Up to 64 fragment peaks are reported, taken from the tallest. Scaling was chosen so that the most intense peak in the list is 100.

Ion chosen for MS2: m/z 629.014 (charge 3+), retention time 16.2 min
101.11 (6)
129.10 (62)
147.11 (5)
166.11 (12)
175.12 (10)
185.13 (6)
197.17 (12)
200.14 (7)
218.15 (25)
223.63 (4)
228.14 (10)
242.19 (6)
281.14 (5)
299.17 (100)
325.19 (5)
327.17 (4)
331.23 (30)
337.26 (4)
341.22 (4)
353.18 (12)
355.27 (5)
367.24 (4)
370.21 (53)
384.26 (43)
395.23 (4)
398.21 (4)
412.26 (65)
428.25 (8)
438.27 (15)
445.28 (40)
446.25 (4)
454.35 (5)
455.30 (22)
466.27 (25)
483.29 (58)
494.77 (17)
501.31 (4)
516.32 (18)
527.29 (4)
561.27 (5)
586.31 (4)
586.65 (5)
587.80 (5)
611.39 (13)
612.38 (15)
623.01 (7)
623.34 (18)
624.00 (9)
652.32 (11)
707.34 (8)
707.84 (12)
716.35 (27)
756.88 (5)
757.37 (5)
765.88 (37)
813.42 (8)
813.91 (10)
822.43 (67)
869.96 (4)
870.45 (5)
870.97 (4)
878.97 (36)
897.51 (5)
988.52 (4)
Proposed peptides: {"KLLVQEADKIADDDRR": "99%"}
Mods: none; Calculated monoisotopic mass: 1884.0065 Da; Explained intensity: 35%; Backbone bonds with an ion: 11 of 15; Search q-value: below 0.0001; Protein match: Methylthioribose-1-phosphate isomerase (mtnA, A0A8S0X6P2); Neutral mass: 1884.020 Da
Labelled peaks: 175.12 y1, 166.11 y2²⁺, 446.25 y3, 223.63 y3²⁺, 281.14 y4²⁺, 988.52 y8, 494.77 y8²⁺, 587.80 y10²⁺, 652.32 y11²⁺, 716.35 y12²⁺, 765.88 y13²⁺, 822.43 y14²⁺, 878.97 y15²⁺, 586.31 y15³⁺, 242.19 b2, 355.27 b3, 454.35 b4, 897.51 b8, 707.34 y12-H2O²⁺, 707.84 y12-NH3²⁺, 756.88 y13-H2O²⁺, 757.37 y13-NH3²⁺, 813.42 y14-H2O²⁺, 813.91 y14-NH3²⁺, 869.96 y15-H2O²⁺, 870.45 y15-NH3²⁺, 337.26 b3-H2O, 101.11 a1, 623.01 precursor-H2O³⁺, 623.34 precursor-NH3³⁺, 341.22 internal LVQ, 428.25 internal ADKI, 586.65 y15³⁺ 13C

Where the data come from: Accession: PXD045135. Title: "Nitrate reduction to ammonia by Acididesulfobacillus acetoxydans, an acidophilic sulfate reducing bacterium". Source species: Acididesulfobacillus acetoxydans. Experimental condition: strain: DSM 29876; material: cells; medium: anoxic basal medium with glycerol and yeast extract; time: mid-exponential phase; treatment: sulfate as electron acceptor (20 mM sulfate). Proteins were subjected to digestion with trypsin. The measurements used Orbitrap Exploris 480 as the mass spectrometer and HCD for fragmentation.